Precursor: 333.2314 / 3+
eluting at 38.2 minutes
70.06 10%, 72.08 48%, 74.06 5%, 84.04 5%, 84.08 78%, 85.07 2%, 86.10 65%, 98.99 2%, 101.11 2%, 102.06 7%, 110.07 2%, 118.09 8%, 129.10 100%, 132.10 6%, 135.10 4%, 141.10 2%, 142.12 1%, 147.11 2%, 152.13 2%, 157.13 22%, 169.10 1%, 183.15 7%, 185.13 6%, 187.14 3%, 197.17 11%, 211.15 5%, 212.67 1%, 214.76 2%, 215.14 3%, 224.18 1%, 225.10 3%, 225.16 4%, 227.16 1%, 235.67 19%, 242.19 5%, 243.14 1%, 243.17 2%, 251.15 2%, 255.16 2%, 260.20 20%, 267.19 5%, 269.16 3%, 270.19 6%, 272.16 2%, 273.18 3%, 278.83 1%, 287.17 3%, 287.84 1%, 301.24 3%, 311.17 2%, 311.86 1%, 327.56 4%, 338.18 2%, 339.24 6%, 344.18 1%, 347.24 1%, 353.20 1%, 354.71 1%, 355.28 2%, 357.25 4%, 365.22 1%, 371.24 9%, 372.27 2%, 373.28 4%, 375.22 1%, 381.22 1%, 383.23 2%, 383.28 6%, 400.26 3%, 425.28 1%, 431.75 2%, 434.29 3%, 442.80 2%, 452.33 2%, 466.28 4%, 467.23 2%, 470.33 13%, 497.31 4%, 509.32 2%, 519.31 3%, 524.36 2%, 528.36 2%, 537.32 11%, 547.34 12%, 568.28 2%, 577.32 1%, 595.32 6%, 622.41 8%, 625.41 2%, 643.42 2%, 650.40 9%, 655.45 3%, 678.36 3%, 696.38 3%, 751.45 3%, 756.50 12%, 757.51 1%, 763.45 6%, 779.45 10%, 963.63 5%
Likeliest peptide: KITGKPIKL [near certain, 99%]
Elemental formula: C47H88N12O11 | Theoretical neutral mass: 996.6696 Da | Share of listed intensity explained: 40% | Cleavages seen: 7 of 8 | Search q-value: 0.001 | Neutral mass: 996.672 Da
Peak identities:
mz,ion
70.06,immonium P
74.06,immonium T
84.08,immonium K-NH3
86.10,immonium L/I
101.11,a(1)
132.10,y(1)
187.14,y(3)++
224.18,b(2)-H2O
225.16,b(2)-NH3
227.16,y(4)-NH3++
235.67,y(4)++
243.17,y(2)-NH3
260.20,y(2)
269.16,int. TGK-H2O
272.16,int. ITG
287.17,int. TGK
327.56,parent-NH3+++
339.24,int. KPI
373.28,y(3)
383.23,b(4)-NH3
400.26,b(4)
425.28,b(8)-NH3++
452.33,y(4)-H2O
470.33,y(4)
528.36,b(5)
625.41,b(6)
655.45,y(6)
756.50,y(7)

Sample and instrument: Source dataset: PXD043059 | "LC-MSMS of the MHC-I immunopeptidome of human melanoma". Sampled organism(s): Homo sapiens. Sample conditions: extract: MHC class I immunoprecipitated peptides. Digestion protocol: none (no protease). The instrument used was orbitrap.